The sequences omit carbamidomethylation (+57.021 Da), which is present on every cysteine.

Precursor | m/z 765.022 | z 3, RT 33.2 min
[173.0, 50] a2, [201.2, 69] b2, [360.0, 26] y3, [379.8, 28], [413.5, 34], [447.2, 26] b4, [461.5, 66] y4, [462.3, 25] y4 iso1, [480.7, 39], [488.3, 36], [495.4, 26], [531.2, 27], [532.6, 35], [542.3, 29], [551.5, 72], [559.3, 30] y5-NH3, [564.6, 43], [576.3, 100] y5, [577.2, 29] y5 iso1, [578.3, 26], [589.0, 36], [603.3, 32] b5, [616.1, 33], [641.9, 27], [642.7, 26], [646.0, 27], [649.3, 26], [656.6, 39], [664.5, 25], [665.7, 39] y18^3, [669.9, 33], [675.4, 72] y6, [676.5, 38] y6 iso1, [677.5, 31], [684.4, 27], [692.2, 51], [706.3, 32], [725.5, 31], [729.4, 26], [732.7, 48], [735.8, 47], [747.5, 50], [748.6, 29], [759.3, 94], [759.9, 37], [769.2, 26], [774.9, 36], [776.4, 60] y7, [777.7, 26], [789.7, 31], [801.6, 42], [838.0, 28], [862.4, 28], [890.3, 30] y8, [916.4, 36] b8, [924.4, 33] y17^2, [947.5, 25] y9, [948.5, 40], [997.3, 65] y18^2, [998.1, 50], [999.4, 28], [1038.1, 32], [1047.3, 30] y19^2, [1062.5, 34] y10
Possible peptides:
1. AEVFREPSNNSN[Deamidated]GNTVDTQGR (0.85)
2. AEVFREPSNNSNGN[Deamidated]TVDTQGR (0.10)
Same sequence; the site is what is uncertain.
Elemental formula: C92H145N31O38 | Calculated monoisotopic mass: 2292.0367 Da | Share of listed intensity explained: 37% | Bond coverage: 13 of 20 | Protein: SMP-30/gluconolactonase/LRE family protein (KEC54_03375, A0AAX3WJ76) | Location: 87-107 | Species: Methylorubrum extorquens | Precursor neutral mass: 2292.044 Da | Order not shown by the fragments: A1-E2, E6-S8, N9-S11, Q19-R21

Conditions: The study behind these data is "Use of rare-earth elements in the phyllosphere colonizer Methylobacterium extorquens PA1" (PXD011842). Sample species: Methylorubrum extorquens PA1. The peptides come from proteins digested with trypsin. Acquisition details: instrument Orbitrap Fusion, fragmentation HCD. Fragment tolerance: 0.5 m/z.